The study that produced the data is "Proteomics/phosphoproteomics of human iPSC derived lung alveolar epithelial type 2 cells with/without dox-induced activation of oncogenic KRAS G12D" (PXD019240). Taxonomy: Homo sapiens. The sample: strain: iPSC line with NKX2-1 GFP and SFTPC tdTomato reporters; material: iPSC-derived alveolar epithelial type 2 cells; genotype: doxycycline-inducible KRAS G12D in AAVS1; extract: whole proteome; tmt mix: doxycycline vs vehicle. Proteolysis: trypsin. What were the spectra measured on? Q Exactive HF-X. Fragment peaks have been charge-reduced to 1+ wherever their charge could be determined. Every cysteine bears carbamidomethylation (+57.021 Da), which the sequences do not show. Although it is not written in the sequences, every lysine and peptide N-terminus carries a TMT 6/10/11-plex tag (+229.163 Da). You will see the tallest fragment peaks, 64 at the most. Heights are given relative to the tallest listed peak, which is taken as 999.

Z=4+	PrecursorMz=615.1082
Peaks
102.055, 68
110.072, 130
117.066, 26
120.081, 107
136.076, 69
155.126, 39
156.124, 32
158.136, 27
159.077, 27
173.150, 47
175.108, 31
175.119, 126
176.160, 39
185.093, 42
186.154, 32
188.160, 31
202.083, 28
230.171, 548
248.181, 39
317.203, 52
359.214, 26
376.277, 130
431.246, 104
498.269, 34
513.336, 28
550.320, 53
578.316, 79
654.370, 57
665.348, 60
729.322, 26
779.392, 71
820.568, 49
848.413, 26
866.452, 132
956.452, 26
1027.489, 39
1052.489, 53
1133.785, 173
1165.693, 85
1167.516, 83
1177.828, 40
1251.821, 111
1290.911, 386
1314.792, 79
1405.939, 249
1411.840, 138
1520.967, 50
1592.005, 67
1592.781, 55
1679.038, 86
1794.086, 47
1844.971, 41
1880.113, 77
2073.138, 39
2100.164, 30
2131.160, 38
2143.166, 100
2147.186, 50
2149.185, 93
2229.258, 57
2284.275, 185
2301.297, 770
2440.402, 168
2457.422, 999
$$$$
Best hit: SNFSNSADDIKSKK [high, 99%]
PTMs: only the fixed ones; Chemical formula: C96[13C]16H185N23[15N]4O33; Error: -0.4 ppm; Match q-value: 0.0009; Protein: Chromobox protein homolog 5 (CBX5, P45973); Location: 92-105; Protein's organism: Homo sapiens; Precursor neutral mass: 2456.404 Da; Order taken from the database: S12-K13
Interpreted peaks:
* 2457.422 = precursor
* 230.171 = tag ion
* 1290.911 = y5
* 1405.939 = y6
* 376.277 = y1
* 120.081 = immonium F
* 431.246 = b2
* 1679.038 = y9
* 1167.516 = b9
* 578.316 = b3
* 1880.113 = y11
* 779.392 = b5
* 1592.005 = y8
* 665.348 = b4
* 1052.489 = b8
* 550.320 = a3
* 317.203 = b1
* 1520.967 = y7
* 820.568 = y3
* 1177.828 = y4
* 848.413 = b6-H2O